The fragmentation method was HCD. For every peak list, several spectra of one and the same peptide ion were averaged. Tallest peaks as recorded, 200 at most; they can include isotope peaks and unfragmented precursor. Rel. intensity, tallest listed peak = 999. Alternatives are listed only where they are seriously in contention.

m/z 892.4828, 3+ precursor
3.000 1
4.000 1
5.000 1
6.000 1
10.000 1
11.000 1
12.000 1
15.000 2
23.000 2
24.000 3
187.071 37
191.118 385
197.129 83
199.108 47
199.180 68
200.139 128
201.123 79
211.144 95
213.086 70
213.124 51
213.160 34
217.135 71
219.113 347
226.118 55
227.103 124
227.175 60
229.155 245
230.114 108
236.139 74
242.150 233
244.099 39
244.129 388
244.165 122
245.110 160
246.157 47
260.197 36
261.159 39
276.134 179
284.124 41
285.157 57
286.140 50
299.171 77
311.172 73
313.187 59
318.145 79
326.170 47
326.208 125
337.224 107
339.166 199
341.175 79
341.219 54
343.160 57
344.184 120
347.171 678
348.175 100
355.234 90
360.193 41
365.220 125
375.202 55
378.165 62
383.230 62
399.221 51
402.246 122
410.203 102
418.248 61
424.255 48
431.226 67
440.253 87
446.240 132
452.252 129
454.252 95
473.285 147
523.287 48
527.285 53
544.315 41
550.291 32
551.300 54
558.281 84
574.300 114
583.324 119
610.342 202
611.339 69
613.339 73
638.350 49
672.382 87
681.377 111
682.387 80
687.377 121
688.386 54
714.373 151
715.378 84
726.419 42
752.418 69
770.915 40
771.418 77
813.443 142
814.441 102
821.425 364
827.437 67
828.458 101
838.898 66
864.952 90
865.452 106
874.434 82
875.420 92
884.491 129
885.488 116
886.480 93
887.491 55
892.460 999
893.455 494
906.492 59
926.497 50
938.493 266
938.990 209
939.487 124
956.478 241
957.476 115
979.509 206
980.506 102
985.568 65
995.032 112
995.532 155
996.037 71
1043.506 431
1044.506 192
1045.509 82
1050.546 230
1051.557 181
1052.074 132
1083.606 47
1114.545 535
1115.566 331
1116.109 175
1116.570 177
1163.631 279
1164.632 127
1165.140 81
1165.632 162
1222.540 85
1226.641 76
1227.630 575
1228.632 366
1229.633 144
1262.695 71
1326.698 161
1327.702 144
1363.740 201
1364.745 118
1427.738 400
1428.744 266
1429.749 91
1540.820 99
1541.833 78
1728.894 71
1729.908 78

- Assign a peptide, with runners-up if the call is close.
  AFQVGALIFSTITVLASGM(ox)AAHAGVAR, probability 99%

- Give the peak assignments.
  * 347.171 = b3
* 1227.630 = y13
* 1114.545 = y12
* 1043.506 = y11
* 1427.738 = y15
* 191.118 = a2
* 1228.632 = y13 13C
* 219.113 = b2
* 1115.566 = y12 13C
* 1163.631 = y13-CH4SO
* 938.493 = y19++
* 1428.744 = y15 13C
* 956.478 = y10
* 242.150 = internal-GAL
* 1050.546 = y12-CH4SO
* 938.990 = y19++ 13C
* 979.509 = y11-CH4SO
* 610.342 = y6
* 1363.740 = y15-CH4SO
* 1044.506 = y11 13C
* 1051.557 = y12-CH4SO 13C
* 276.134 = internal-FQ
* 1116.570 = y12 13C2
* 1165.632 = y13-CH4SO 13C2
* 1326.698 = y14
* 995.532 = y20++ 13C
* 714.373 = y15++
* 473.285 = y5
* 1229.633 = y13 13C2
* 1327.702 = y14 13C
* 446.240 = b4
* 1164.632 = y13-CH4SO 13C
* 939.487 = y19++ 13C2
* 402.246 = y4
* 687.377 = b7
* 1364.745 = y15-CH4SO 13C
* 957.476 = y10 13C
* 574.300 = b6
* 995.032 = y20++
* 681.377 = y7
* 865.452 = y18++ 13C
* 980.506 = y11-CH4SO 13C
* 348.175 = b3 13C
* 1540.820 = y16
* 886.480 = precursor-H2O+++
* 1429.749 = y15 13C2
* 864.952 = y18++
* 355.234 = internal-GALI
* 1045.509 = y11 13C2
* 682.387 = y7 13C
* 201.123 = internal-TV
* 1729.908 = y18 13C
* 1541.833 = y16 13C
* 299.171 = internal-AGVA
* 996.037 = y20++ 13C2
* 1728.894 = y18
* 1262.695 = y14-CH4SO
* 611.339 = y6 13C
* 752.418 = y8
* 199.180 = internal-LI-CO
* 418.248 = a4
* 227.175 = internal-LI
* 906.492 = y19-CH4SO++
* 285.157 = internal-QVG
* 375.202 = internal-FQV
* 341.219 = internal-VGAL
* 688.386 = b7 13C
* 246.157 = y2
* 770.915 = y16++
* 261.159 = internal-IF
* 213.160 = internal-VL

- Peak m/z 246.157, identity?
  m/z 246.157 corresponds to y2, i.e. the last 2 residues (AR), charge 1+.

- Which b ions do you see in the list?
  b2, b3, b4, b6 and b7.

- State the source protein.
  Low-affinity putrescine importer PlaP (plaP, P0AA47), residues 284 to 310.